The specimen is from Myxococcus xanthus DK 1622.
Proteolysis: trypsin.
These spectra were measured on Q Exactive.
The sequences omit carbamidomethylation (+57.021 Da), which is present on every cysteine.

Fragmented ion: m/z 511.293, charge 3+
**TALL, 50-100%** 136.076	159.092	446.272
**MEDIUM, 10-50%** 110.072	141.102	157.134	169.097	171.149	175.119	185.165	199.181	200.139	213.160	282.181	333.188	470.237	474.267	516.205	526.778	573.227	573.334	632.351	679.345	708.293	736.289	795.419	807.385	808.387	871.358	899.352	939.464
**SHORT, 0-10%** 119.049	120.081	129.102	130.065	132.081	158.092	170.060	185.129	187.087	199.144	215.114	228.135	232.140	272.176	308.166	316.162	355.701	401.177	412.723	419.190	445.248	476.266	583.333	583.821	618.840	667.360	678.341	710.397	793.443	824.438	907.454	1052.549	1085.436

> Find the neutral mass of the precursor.
M = (m/z − 1.00728) × 3 = 1530.857 Da.

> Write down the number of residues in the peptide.
Peptide length = 14 residues.

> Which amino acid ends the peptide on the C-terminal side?
R = arginine.

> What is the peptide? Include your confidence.
VVPALLDNHVEVAR
Confidence: 99%

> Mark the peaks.
immonium H: 110.072
y1-NH3: 158.092
a2: 171.149
y1: 175.119
b2: 199.144
y6 2+: 355.701
y7 2+: 412.723
y12 3+: 445.248
y8 2+: 470.237
y4: 474.267
y9 2+: 526.778
y5: 573.334
y11 2+: 618.840
y12 2+: 667.360
y6: 710.397
y7: 824.438
y8: 939.464
y9: 1052.549
Apparently also in the isolation window: RDEDGYYWITGR [z=3] - y2 232.140, y3 333.188, b3 401.177, y4 446.272, b4 516.205, b5 573.227, y5 632.351, b6 736.289, y6 795.419, b7 899.352, b8 1085.436